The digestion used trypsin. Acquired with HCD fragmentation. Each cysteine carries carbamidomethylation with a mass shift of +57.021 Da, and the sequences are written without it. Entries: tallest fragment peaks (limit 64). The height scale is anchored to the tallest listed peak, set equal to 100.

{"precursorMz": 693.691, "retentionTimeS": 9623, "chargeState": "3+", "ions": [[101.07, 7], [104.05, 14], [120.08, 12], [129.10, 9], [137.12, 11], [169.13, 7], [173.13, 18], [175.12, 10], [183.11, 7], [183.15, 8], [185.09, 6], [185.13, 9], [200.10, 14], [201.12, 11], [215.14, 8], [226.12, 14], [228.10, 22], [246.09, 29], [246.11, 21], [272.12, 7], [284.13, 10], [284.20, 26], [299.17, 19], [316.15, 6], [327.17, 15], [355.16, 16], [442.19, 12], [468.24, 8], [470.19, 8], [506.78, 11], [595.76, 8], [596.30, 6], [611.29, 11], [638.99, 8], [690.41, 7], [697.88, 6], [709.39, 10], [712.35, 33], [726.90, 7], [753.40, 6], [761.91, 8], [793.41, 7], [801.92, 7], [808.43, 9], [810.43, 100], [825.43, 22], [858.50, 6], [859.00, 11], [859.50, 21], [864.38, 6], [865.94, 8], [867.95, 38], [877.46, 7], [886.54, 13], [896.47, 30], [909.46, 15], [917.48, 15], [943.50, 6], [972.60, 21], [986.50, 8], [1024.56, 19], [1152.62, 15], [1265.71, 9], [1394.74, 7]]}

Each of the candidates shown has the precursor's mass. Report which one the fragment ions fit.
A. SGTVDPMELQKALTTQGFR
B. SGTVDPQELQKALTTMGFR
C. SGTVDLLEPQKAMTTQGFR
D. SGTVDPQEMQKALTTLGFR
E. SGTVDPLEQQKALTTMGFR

Chosen: B (SGTVDPQELQKALTTMGFR). For the b and y ions, the match counts are 6 for A, 15 for B, 5 for C, 9 for D and 12 for E.

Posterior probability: 0.99
Peak labels: 101.07 (Imm-Q), 104.05 (Imm-M), 120.08 (Imm-F), 173.13 (int. TV-CO), 175.12 (y1), 183.11 (int. TV-H2O), 185.13 (int. AL), 201.12 (int. TV), 215.14 (int. LT), 226.12 (int. PQ), 228.10 (b3-H2O), 246.11 (b3), 316.15 (int. TVD), 327.17 (b4-H2O), 355.16 (int. PQE), 442.19 (b5-H2O), 468.24 (int. PQEL), 470.19 (int. DPQE), 611.29 (y5), 697.88 (y12^2), 712.35 (y6), 753.40 (y13-NH3^2), 761.91 (y13^2), 801.92 (y14-NH3^2), 810.43 (y14^2), 825.43 (y7), 867.95 (y15^2), 896.47 (y8), 917.48 (y16^2), 1024.56 (y9), 1152.62 (y10), 1265.71 (y11), 1394.74 (y12)